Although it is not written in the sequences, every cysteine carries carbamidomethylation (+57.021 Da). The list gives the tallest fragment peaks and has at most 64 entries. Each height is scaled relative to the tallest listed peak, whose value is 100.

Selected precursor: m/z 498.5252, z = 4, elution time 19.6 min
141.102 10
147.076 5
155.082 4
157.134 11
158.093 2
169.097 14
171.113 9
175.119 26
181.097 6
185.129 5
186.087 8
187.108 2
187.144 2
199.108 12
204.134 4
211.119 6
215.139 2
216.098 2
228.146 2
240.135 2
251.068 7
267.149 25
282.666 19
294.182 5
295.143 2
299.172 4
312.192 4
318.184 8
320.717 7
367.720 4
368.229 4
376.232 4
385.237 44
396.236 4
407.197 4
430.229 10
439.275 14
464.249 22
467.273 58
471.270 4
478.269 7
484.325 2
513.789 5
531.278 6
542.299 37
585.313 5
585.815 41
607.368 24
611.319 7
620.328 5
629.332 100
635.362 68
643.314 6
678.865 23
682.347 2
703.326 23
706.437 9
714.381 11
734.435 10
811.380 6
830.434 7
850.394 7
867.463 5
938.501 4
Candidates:
- ARPAAPAVSSGAADERVPLR: very high
PTMs: none | Molecular formula: C84H143N29O27 | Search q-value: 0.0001
Labelled peaks: 141.102 PA-CO internal | 158.093 y1-NH3 | 169.097 PA internal | 171.113 AV internal | 175.119 y1 | 187.108 VS internal | 211.119 b2-NH3 | 216.098 SGA internal | 228.146 b2 | 240.135 PAA internal | 282.666 b6 2+ | 318.184 b7 2+ | 320.717 y5 2+ | 367.720 b8 2+ | 368.229 y3-NH3 | 376.232 y6-H2O 2+ | 385.237 y6 2+ | 396.236 b4 | 439.275 a5 | 467.273 b5 | 478.269 y8 2+ | 484.325 y4 | 513.789 y9 2+ | 542.299 y10 2+ | 585.815 y11 2+ | 607.368 a7 | 620.328 y12-H2O 2+ | 629.332 y12 2+ | 635.362 b7 | 678.865 y13 2+ | 706.437 a8 | 714.381 y14 2+ | 734.435 b8 | 867.463 y7-NH3 | 938.501 y8-NH3

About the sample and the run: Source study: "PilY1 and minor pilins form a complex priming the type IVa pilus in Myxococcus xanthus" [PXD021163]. Source species: Myxococcus xanthus DK 1622. Conditions of this sample: strain: DK1622 derivative. Digest: trypsin. Instrument of acquisition: Q Exactive.